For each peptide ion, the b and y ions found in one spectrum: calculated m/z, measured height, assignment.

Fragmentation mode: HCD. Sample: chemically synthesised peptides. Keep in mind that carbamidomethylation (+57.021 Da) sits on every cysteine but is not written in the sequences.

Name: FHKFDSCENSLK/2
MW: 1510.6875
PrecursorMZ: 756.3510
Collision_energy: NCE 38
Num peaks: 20
147.113 14 y1
260.197 6 y2
285.135 100 b2
347.229 8 y3
413.230 5 b3
461.272 9 y4
526.219 1 b8^2+
560.298 4 b4
583.240 1 b9^2+
590.314 3 y5
614.287 3 y10^2+
675.325 3 b5
682.817 4 y11^2+
750.345 5 y6
837.377 14 y7
922.388 2 b7
952.404 11 y8
1051.430 2 b8
1099.472 25 y9
1227.567 21 y10

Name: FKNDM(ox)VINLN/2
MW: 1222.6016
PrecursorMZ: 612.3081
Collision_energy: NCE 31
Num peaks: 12
133.061 100 y1
246.145 49 y2
276.171 8 b2
360.188 10 y3
376.176 7 b6^2+
489.739 10 b8^2+
546.281 8 b9^2+
652.276 18 b5
751.344 74 b6
864.428 39 b7
978.471 81 b8
1091.555 12 b9

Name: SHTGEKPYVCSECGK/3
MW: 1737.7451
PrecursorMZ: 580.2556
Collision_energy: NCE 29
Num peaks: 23
147.113 5 y1
204.134 5 y2
225.098 63 b2
326.146 10 b3
364.165 9 y3
369.182 1 b7^2+
370.639 1 y6^2+
450.714 3 b8^2+
493.208 2 y4
500.248 4 b9^2+
512.210 4 b5
550.231 11 y9^2+
580.264 100 b10^2+
614.278 8 y10^2+
623.780 1 b11^2+
640.305 4 b6
707.310 18 y12^2+
740.270 24 y6
757.834 62 y13^2+
768.316 1 b13^2+
839.339 14 y7
1002.402 6 y8
1099.455 25 y9

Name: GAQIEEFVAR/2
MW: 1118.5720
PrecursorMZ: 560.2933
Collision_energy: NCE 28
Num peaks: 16
129.066 21 b2
175.119 14 y1
246.156 14 y2
257.124 94 b3
345.224 10 y3
370.208 9 b4
375.693 2 y6^2+
432.235 7 y7^2+
492.293 20 y4
496.264 8 y8^2+
499.251 4 b5
621.336 35 y5
628.294 2 b6
750.378 81 y6
863.462 100 y7
991.521 4 y8

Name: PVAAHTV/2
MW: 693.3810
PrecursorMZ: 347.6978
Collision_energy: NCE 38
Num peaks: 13
110.071 100 immonium H
118.086 5 y1
197.128 12 b2
219.134 9 y2
238.634 12 b5^2+
268.166 19 b3
299.171 2 y6^2+
339.203 12 b4
356.193 15 y3
427.230 3 y4
476.262 2 b5
498.267 8 y5
597.336 4 y6

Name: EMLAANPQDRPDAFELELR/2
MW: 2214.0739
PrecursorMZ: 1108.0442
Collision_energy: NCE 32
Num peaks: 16
175.119 27 y1
261.090 13 b2
288.203 60 y2
374.174 13 b3
530.330 20 y4
623.333 100 y10^2+
793.402 20 y13^2+
877.478 73 y7
970.430 7 b9
1043.523 27 y18^2+
1089.557 27 y9
1126.531 13 b10
1245.659 20 y10
1338.611 60 b12
1685.759 13 b15
1927.885 20 b17

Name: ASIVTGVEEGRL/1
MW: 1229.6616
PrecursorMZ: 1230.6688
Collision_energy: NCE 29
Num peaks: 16
272.160 6 b3
288.203 6 y2
345.224 100 y3
371.229 12 b4
472.277 9 b5
474.267 70 y4
529.298 15 b6
603.310 9 y5
628.366 15 b7
757.409 12 b8
759.400 12 y7
860.447 9 y8
886.452 9 b9
943.473 3 b10
959.516 6 y9
1099.574 61 b11

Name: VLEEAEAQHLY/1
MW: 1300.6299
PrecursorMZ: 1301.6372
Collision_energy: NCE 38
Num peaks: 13
182.081 6 y1
213.160 100 b2
295.165 24 y2
342.202 61 b3
432.224 100 y3
471.245 55 b4
542.282 81 b5
560.283 5 y4
631.320 9 y5
671.325 53 b6
742.362 43 b7
870.420 9 b8
1007.479 16 b9

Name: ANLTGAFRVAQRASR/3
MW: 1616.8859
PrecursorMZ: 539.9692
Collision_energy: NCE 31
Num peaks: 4
186.087 100 b2
609.844 67 y11^2+
660.368 100 y12^2+
716.910 67 y13^2+

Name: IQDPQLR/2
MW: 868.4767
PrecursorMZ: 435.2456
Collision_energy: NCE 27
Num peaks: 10
175.119 4 y1
242.150 21 b2
257.161 7 y4^2+
288.203 2 y2
357.177 10 b3
378.704 4 y6^2+
416.262 1 y3
513.314 100 y4
628.341 65 y5
756.400 30 y6

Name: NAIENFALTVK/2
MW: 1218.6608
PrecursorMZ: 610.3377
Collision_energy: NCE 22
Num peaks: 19
147.113 6 y1
186.087 51 b2
246.181 4 y2
299.171 55 b3
347.229 13 y3
428.214 9 b4
460.313 7 y4
517.798 21 y9^2+
531.350 10 y5
542.257 2 b5
553.316 5 y10^2+
678.419 9 y6
689.325 3 b6
760.362 2 b7
792.461 26 y7
873.446 2 b8
921.504 100 y8
1034.588 59 y9
1105.625 1 y10

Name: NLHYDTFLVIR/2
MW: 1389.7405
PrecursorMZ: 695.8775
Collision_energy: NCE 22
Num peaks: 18
175.119 4 y1
228.134 4 b2
288.203 3 y2
365.193 23 b3
387.271 2 y3
500.355 2 y4
528.257 7 b4
582.314 100 y9^2+
638.856 7 y10^2+
643.283 3 b5
647.424 2 y5
748.472 4 y6
863.499 11 y7
1004.484 1 b8
1026.562 22 y8
1103.552 2 b9
1163.621 7 y9
1216.636 1 b10